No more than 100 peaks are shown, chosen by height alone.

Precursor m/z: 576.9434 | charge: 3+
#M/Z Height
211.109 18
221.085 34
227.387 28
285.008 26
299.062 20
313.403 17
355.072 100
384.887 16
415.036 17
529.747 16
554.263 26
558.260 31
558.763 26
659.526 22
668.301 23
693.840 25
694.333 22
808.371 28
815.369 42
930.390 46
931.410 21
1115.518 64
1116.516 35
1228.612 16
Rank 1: LNDGTIGKDFNEYSR
Confidence in the match: 99%
Other contenders: nothing close
Error: -1.8 ppm
Bonds covered: 9 of 14
Protein's organism: Streptococcus pneumoniae
Observed mass: 1727.808 Da
Order taken from the database: N2-D3, G4-T5, E12-R15
Peak assignments: 211.109 -> b2-NH3 | 529.747 -> y8^2 | 554.263 -> y4 | 558.260 -> y9^2 | 558.763 -> y9^2 isotope | 668.301 -> y5 | 693.840 -> y12^2 | 808.371 -> y14^2 | 815.369 -> y6 | 930.390 -> y7 | 1115.518 -> y9 | 1116.516 -> y9 isotope | 1228.612 -> y10

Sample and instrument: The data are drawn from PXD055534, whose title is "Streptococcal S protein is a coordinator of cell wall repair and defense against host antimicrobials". Species: Streptococcus pneumoniae D39. Digestion protease: trypsin. The data come from Orbitrap Exploris 480.